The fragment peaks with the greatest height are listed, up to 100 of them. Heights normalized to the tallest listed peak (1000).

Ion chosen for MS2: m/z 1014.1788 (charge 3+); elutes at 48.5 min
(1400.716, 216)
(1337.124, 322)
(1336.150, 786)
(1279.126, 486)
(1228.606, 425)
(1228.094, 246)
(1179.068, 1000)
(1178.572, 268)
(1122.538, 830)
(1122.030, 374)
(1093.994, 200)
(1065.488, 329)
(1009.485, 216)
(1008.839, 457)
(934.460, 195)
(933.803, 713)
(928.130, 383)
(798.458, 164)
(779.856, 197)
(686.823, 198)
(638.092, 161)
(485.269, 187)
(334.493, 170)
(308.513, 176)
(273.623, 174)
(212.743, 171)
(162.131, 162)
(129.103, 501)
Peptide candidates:
1. IEKNTVLLEVEVDADQFSQAMDRAYR	highly likely, 90%
Elemental formula: C131H210N36O45S
Theoretical neutral mass: 3039.4971 Da
Share of listed intensity explained: 33%
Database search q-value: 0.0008
Marked peaks: y11++ at 686.823 | y13++ at 779.856 | y18++ at 1065.488 | y19++ at 1122.030 | y20++ at 1178.572 | y21++ at 1228.094 | b4 at 485.269 | b7 at 798.458 | y19++ M+1 at 1122.538 | y21++ M+1 at 1228.606

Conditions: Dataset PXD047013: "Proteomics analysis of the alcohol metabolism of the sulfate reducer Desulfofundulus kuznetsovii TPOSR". The origin of the sample is Desulfofundulus sp. TPOSR. Sample conditions: strain: TPOSR (DSM 110707); genome: GCF_011393055.1; material: cells; treatment: lactate (20 mM) as electron donor; time: mid-exponential phase. The peptides come from proteins digested with trypsin. The instrument in this experiment was Orbitrap Exploris 480; ions were fragmented by HCD.